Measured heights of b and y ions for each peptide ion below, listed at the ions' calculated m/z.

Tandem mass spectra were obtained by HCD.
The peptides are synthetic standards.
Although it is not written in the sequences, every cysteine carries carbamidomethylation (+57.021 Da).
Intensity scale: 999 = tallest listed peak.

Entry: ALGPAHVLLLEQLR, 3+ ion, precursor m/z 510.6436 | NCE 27
x=175.119 y=40 y1
x=185.128 y=160 b2
x=242.150 y=30 b3
x=288.203 y=20 y2
x=329.698 y=20 y5++
x=380.229 y=20 b8++
x=416.262 y=60 y3
x=545.304 y=150 y4
x=560.846 y=90 y9++
x=644.890 y=80 y11++
x=646.367 y=20 b7
x=658.388 y=150 y5
x=673.401 y=999 y12++
x=729.943 y=70 y13++
x=759.451 y=50 b8
x=771.472 y=110 y6
x=872.535 y=60 b9
x=884.556 y=180 y7
x=983.625 y=90 y8
x=985.619 y=20 b10
x=1120.684 y=20 y9
x=1191.721 y=10 y10

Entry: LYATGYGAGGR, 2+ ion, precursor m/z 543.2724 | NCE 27
x=232.140 y=20 y2
x=277.155 y=450 b2
x=289.162 y=30 y3
x=348.192 y=130 b3
x=360.199 y=150 y4
x=369.680 y=30 y8++
x=405.199 y=20 y9++
x=417.220 y=200 y5
x=449.239 y=50 b4
x=486.730 y=30 y10++
x=506.261 y=20 b5
x=580.284 y=140 y6
x=637.305 y=390 y7
x=669.324 y=10 b6
x=738.353 y=460 y8
x=809.390 y=999 y9
x=972.453 y=130 y10

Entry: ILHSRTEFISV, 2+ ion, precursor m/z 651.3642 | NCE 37
x=118.086 y=240 y1
x=205.118 y=549 y2
x=227.175 y=80 b2
x=364.234 y=190 b3
x=419.233 y=440 b7++
x=492.767 y=190 b8++
x=538.280 y=70 y9++
x=607.367 y=70 b5
x=708.415 y=30 b6
x=837.458 y=999 b7
x=851.462 y=50 y7
x=938.494 y=370 y8
x=984.526 y=749 b8
x=1075.553 y=450 y9
x=1097.610 y=90 b9
x=1188.637 y=60 y10

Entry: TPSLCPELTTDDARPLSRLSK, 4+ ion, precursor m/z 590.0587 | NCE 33
x=147.113 y=130 y1
x=199.108 y=200 b2
x=286.140 y=40 b3
x=399.224 y=70 b4
x=453.584 y=30 y12+++
x=514.322 y=569 y9++
x=559.254 y=500 b5
x=571.836 y=230 y10++
x=600.327 y=50 y16+++
x=629.349 y=350 y11++
x=656.307 y=20 b6
x=679.873 y=709 y12++
x=691.365 y=20 y18+++
x=730.397 y=999 y13++
x=785.350 y=300 b7
x=786.939 y=470 y14++
x=800.499 y=90 y7
x=851.460 y=80 y15++
x=898.434 y=60 b8
x=899.987 y=100 y16++

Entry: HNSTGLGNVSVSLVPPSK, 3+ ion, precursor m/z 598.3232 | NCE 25
x=234.145 y=10 y2
x=252.109 y=20 b2
x=305.651 y=10 b6++
x=331.198 y=50 y3
x=334.162 y=40 b7++
x=364.221 y=10 y7++
x=391.183 y=90 b8++
x=413.755 y=20 y8++
x=428.250 y=999 y4
x=440.189 y=10 b4
x=440.717 y=290 b9++
x=484.233 y=140 b10++
x=497.210 y=40 b5
x=527.319 y=210 y5
x=533.767 y=20 b11++
x=577.283 y=80 b12++
x=610.294 y=150 b6
x=633.826 y=20 b13++
x=640.403 y=110 y6
x=667.316 y=90 b7
x=683.360 y=30 b14++
x=727.435 y=500 y7
x=781.359 y=380 b8
x=826.503 y=170 y8
x=880.427 y=140 b9
x=913.535 y=330 y9
x=967.459 y=60 b10
x=1012.604 y=20 y10
x=1066.528 y=20 b11
x=1153.560 y=20 b12
x=1266.644 y=30 b13

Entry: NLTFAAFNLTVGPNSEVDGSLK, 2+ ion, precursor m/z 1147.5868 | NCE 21
x=260.197 y=20 y2
x=329.182 y=20 b3
x=404.250 y=30 y4
x=519.277 y=60 y5
x=547.287 y=20 b5
x=601.307 y=30 y12++
x=618.325 y=90 b6
x=747.388 y=20 y7
x=765.393 y=30 b7
x=879.436 y=30 b8
x=983.499 y=30 y19++
x=992.520 y=170 b9
x=1045.516 y=170 y10
x=1093.568 y=90 b10
x=1102.537 y=999 y11
x=1192.636 y=130 b11
x=1201.606 y=180 y12
x=1249.658 y=70 b12
x=1302.654 y=310 y13
x=1415.738 y=80 y14
x=1529.781 y=170 y15
x=1676.849 y=130 y16
x=1747.886 y=60 y17
x=1965.992 y=30 y19

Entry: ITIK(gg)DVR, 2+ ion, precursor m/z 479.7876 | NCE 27
x=175.119 y=100 y1
x=215.139 y=370 b2
x=274.187 y=719 y2
x=316.180 y=10 y4++
x=372.722 y=430 y5++
x=389.214 y=190 y3
x=423.246 y=360 y6++
x=570.361 y=40 b4
x=631.352 y=649 y4
x=685.388 y=170 b5
x=744.436 y=999 y5
x=784.456 y=30 b6
x=845.484 y=809 y6

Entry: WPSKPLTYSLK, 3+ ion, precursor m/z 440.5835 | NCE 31
x=147.113 y=180 y1
x=255.650 y=10 y4++
x=260.197 y=70 y2
x=347.229 y=170 y3
x=411.242 y=110 y7++
x=475.289 y=120 y8++
x=499.266 y=10 b4
x=510.292 y=180 y4
x=518.805 y=30 y9++
x=567.332 y=400 y10++
x=611.340 y=260 y5
x=724.424 y=90 y6
x=821.477 y=999 y7
x=949.572 y=60 y8
x=1036.604 y=100 y9

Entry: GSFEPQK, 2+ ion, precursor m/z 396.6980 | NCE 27
x=145.061 y=200 b2
x=147.113 y=130 y1
x=275.171 y=60 y2
x=292.129 y=30 b3
x=324.671 y=130 y5++
x=368.187 y=40 y6++
x=372.224 y=999 y3
x=421.172 y=30 b4
x=501.267 y=220 y4
x=648.335 y=430 y5